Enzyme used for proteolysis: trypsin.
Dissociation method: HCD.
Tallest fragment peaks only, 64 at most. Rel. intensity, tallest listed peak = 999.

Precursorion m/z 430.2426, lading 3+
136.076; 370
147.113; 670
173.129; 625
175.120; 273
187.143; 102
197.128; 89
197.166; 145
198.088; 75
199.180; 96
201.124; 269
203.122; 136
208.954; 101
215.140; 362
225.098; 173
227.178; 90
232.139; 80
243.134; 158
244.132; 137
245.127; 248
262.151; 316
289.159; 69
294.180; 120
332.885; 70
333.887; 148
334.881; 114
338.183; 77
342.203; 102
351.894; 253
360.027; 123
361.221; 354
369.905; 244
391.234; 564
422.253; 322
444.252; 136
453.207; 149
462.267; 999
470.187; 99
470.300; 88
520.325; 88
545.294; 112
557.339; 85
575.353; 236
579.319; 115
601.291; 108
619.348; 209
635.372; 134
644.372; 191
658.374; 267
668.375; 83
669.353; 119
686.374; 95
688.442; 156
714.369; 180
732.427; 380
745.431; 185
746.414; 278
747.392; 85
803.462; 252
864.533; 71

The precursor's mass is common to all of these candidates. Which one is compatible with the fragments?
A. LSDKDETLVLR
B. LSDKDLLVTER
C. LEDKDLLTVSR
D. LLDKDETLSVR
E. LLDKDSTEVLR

LEDKDLLTVSR (C). Series b and y, matched ions: 3 for A, 3 for B, 10 for C, 7 for D and 4 for E.

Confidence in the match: 99%
Peak labels: y1 +R = 175.120, y2 +S = 262.151, y3 +V = 361.221, y4 +T = 462.267, y5 +L = 575.353, y6 +L = 688.442, y7 +D = 803.462, b2 +LE = 243.134, b5 +DKD = 601.291, b6 +L = 714.369, y2-17 = 245.127, y4-18 = 444.252, y5-18 = 557.339, y10-18^2+ = 579.319, a2 = 215.140, a6 = 686.374, int DLL = 342.203
Apparently also in the isolation window: KIEVPFK (2+, m/z 430.77): y1 = 147.113, y2 = 294.180, y3 = 391.234, b4 = 470.300, y5 = 619.348, y6 = 732.427